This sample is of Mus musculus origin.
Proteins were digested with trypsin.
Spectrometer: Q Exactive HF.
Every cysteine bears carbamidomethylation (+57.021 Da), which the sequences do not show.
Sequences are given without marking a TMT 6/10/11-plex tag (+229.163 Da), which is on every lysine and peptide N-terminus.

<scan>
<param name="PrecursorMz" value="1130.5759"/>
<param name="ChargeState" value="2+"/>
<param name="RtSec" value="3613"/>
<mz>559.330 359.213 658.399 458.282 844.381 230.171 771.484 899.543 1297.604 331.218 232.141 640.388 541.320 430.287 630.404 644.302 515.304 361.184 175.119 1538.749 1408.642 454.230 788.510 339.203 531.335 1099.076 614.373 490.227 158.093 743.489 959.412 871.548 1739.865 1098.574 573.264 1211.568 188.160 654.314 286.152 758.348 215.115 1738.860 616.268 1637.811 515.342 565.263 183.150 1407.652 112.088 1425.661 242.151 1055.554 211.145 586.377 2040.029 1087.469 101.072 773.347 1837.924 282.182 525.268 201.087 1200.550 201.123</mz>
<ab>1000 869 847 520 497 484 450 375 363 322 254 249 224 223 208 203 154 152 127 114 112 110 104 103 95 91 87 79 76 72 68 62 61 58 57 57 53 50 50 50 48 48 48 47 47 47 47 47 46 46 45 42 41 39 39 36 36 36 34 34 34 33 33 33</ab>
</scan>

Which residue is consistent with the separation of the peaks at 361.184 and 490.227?
The two peaks differ by 129.043; this matches glutamate (E), residue mass 129.043.

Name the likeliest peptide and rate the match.
EVTVIQPLQDAEAM[Oxidation]EEGR
Conf.: 99%

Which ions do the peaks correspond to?
559.330  b3
359.213  b1
658.399  b4
458.282  b2
844.381  y8-64
230.171  cleaved tag
771.484  b5
899.543  b6
1297.604  y12-64
331.218  a1
232.141  y2
640.388  b4-18
541.320  b3-18
430.287  a2
630.404  a4
644.302  y6-64
361.184  y3
175.119  y1
1538.749  y14-64
454.230  PLQD internal
339.203  IQP internal
531.335  a3
1099.076  parent-64^2 isotope
490.227  y4
158.093  y1-17
743.489  a5
959.412  y9-64
871.548  a6
1739.865  y16-64 isotope
1098.574  parent-64^2
573.264  y5-64
654.314  PLQDAE internal
215.115  y2-17
1738.860  y16-64
1637.811  y15-64
183.150  PL-28 internal
112.088  R-17 immonium
1425.661  y13-64
242.151  IQ internal
211.145  PL internal
1087.469  y10-64
101.072  Q immonium
773.347  y7-64
1837.924  y17-64
525.268  PLQDA internal
201.087  AE internal
1200.550  y11-64
201.123  VT internal

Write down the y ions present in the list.
y1, y2, y3 and y4.